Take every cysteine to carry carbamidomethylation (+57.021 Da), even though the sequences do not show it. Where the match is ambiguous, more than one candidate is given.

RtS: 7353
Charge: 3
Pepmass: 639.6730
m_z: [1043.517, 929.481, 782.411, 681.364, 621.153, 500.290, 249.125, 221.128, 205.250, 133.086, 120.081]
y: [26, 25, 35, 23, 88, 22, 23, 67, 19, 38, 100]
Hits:
#1 TFVGLVGSLNFTELTYR	0.90
Modified residues: none
Elemental formula: C89H137N21O26
Theoretical neutral mass: 1916.0044 Da
Precursor mass error: -3.7 ppm
Bonds covered: 5 of 16
Source protein: Threonine dehydratase 2 biosynthetic, chloroplastic (TD2, P25306)
Residues: 435-451
Species: Solanum lycopersicum
Precursor neutral mass: 1915.997 Da
Annotated peaks: imm F = 120.081; a2 = 221.128; y6 = 782.411; y8 = 1043.517; y7 = 929.481; y5 = 681.364; b2 = 249.125; b5-H2O = 500.290

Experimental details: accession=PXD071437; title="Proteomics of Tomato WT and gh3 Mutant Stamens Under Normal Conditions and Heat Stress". The sample analysed here came from Solanum lycopersicum. Experimental condition: strain: Micro-Tom; material: stamens from 10 mm floral buds. Cleavage enzyme: trypsin. For these measurements the instrument was Q Exactive.